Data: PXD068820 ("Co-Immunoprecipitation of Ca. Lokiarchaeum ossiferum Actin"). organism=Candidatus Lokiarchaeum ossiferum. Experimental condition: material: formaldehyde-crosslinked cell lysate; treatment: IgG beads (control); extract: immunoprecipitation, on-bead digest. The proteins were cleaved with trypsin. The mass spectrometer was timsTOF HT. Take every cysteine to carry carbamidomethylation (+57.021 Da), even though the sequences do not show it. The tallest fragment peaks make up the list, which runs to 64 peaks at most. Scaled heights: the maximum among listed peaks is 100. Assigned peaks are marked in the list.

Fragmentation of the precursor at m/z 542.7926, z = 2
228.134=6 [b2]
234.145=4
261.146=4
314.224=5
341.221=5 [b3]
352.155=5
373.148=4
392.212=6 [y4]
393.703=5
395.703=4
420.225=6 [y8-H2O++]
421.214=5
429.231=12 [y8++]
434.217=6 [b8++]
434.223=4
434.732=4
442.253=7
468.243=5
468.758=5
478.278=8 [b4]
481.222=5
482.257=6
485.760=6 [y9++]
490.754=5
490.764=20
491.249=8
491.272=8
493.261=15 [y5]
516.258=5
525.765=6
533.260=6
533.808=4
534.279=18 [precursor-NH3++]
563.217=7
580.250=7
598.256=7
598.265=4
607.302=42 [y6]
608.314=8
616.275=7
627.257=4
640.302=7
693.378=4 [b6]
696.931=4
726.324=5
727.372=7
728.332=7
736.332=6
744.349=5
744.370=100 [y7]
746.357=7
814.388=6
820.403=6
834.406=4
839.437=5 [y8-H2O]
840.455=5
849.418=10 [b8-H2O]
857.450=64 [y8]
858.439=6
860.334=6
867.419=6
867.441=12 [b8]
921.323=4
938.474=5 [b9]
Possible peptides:
* NLIHNTSSAK (99%)
Mods: none
Calculated mass: 1083.5673 Da
Precursor mass error: +3.1 ppm
Share of listed intensity explained: 55%
Species: Candidatus Lokiarchaeum
Residues the ladder does not order: none